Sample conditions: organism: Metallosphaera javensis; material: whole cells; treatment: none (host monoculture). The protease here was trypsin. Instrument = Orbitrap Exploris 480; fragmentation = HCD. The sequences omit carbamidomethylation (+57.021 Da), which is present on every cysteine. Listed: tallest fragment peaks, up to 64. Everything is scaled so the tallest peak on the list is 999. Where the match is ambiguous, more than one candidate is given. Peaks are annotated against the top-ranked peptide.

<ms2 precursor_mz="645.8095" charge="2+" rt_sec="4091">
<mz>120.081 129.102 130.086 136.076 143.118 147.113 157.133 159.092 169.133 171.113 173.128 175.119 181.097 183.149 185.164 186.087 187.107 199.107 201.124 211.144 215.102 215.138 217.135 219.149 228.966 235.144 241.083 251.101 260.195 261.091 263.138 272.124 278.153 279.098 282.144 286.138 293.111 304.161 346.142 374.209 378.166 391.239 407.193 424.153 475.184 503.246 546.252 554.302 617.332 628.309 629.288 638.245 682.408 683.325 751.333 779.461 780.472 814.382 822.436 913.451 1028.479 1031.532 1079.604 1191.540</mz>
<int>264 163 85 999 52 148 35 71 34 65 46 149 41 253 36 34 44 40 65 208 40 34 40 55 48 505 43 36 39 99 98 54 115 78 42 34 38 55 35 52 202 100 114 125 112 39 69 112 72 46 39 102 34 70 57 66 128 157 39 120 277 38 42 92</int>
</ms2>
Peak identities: Imm-Y (136.076) | a2 (235.144) | y8 (1028.479) | b3 (378.166) | y1-H2O (129.102) | y6 (814.382) | y1 (147.113) | int. MEY (424.153) | y7 (913.451) | y2 (278.153) | int. DVME (475.184) | y4 (554.302) | y3 (391.239) | int. ME (261.091) | b2 (263.138) | y9 (1191.540) | y1-NH3 (130.086) | int. YD (279.098) | y3-NH3 (374.209) | int. DV-CO (187.107) | int. DV (215.102) | int. EY (293.111) | int. YD-CO (251.101) | int. DVM (346.142)
Ranking:
1. VYDVMEYLMK	0.99
Calculated monoisotopic mass: 1289.6036 Da | Share of listed intensity explained: 58% | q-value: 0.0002 | Observed mass: 1289.604 Da | Stretches of unproven order: M5-E6